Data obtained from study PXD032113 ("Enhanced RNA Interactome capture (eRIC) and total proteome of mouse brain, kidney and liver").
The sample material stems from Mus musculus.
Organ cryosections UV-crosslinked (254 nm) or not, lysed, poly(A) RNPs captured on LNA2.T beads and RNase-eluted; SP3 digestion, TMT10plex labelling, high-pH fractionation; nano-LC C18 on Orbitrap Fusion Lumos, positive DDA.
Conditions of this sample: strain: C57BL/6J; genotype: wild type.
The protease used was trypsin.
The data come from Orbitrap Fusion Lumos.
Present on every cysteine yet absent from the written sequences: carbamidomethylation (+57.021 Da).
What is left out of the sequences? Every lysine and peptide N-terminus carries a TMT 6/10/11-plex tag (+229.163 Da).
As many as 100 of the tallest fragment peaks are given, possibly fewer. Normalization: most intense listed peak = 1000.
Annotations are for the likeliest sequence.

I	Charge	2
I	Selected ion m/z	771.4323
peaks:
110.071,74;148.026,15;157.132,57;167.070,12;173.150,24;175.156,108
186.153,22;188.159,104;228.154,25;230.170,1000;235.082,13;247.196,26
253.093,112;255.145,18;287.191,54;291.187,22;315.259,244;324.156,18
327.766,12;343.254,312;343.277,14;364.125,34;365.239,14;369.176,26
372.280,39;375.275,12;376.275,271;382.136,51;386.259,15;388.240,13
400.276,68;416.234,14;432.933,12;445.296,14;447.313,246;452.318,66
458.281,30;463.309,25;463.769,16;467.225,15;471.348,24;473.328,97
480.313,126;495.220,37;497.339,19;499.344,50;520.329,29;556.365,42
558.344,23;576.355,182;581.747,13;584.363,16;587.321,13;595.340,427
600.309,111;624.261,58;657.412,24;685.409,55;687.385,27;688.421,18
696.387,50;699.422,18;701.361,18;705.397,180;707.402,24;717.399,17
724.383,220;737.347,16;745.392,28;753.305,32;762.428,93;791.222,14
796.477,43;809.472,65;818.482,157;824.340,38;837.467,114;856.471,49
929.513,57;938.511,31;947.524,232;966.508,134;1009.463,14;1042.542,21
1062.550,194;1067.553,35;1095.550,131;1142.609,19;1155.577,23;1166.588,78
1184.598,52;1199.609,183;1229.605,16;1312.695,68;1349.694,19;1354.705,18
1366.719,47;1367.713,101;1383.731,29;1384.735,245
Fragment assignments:
  230.170 intact tag
  595.340 b3
  343.254 b1
  376.275 y1
  447.313 y2
  315.259 a1
  947.524 y6
  724.383 b4
  1062.550 y7
  1199.609 y8
  576.355 y3
  705.397 y4
  818.482 y5
  966.508 b6
  1095.550 b7
  480.313 b2
  837.467 b5
  253.093 HD internal
  600.309 y8 2+
  762.428 precursor-H2O 2+
  1166.588 b8
  110.071 imm. H
  452.318 a2
  809.472 a5
  929.513 y6-H2O
  382.136 HDE internal
  696.387 a4
  495.220 HDEL internal
  1067.553 a7
  364.125 HDE-H2O internal
  938.511 a6
  687.385 y4-H2O
  558.344 y3-H2O
Likeliest peptide: LHDELEEAK
Chance of being right: 0.99
Alternative assignments: none in contention
Chemical formula: C62[13C]8H114N14[15N]2O22; Calculated mass: 1540.8503 Da; Precursor mass error: -0.1 ppm; Share of listed intensity explained: 70%; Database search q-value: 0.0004; Source protein: Eukaryotic translation initiation factor 4 gamma 3 (Eif4g3, Q80XI3); Position in protein: 869-877; Organism: Mus musculus; Residues whose order the peaks leave open: none